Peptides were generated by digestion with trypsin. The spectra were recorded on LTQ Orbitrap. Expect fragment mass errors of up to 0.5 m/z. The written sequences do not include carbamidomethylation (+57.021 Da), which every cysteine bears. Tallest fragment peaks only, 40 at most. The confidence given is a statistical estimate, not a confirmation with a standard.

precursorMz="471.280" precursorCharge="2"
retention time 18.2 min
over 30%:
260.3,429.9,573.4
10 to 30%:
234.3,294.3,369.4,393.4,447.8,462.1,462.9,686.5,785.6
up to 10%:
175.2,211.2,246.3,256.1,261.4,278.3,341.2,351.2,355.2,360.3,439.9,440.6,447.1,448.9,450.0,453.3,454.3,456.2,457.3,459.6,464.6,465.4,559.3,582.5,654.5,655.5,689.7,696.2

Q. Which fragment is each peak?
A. y1 (175.2), y2 (246.3), b3 (256.1), b4-H2O (351.2), y3 (360.3), b4 (369.4), y7(2+) (393.4), y4-NH3 (457.3), y5 (573.4), b6 (582.5), y6 (686.5), y7 (785.6)

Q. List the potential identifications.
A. GVVIVNNAR - 0.99